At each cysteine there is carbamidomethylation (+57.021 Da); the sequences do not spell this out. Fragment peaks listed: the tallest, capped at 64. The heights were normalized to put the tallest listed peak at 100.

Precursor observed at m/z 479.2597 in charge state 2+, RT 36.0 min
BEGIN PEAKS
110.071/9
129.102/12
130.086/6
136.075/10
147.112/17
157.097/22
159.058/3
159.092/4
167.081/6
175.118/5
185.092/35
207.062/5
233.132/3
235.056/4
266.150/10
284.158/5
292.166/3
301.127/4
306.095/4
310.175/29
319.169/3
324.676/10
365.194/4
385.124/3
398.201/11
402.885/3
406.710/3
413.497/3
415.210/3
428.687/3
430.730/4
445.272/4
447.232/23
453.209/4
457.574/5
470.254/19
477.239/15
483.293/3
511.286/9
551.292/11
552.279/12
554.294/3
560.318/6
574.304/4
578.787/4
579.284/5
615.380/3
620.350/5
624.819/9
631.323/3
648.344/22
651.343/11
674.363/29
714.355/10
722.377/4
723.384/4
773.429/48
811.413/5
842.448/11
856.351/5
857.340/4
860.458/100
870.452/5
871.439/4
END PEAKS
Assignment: PSVNIHYK - 99%
Matched intensity: 74%
Backbone bonds with an ion: 7 of 7
Protein's organism: Homo sapiens
Observed mass: 956.505 Da
Order not fixed by the main ion series: none
Peak labels: {"immonium H": 110.071, "y1-H2O": 129.102, "y1-NH3": 130.086, "immonium Y": 136.075, "y1": 147.112, "a2": 157.097, "b2-H2O": 167.081, "b2": 185.092, "b3-H2O": 266.150, "b3": 284.158, "y2-H2O": 292.166, "internal-HY": 301.127, "y2": 310.175, "b6++": 324.676, "internal-NIH": 365.194, "b4": 398.201, "y7++": 430.730, "y3": 447.232, "parent-H2O++": 470.254, "a5": 483.293, "b5": 511.286, "y4": 560.318, "a6": 620.350, "b6-NH3": 631.323, "b6": 648.344, "y5": 674.363, "y6": 773.429, "b7": 811.413, "y7-H2O": 842.448, "y7": 860.458}

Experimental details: Taxon: Homo sapiens. Fragmentation | HCD.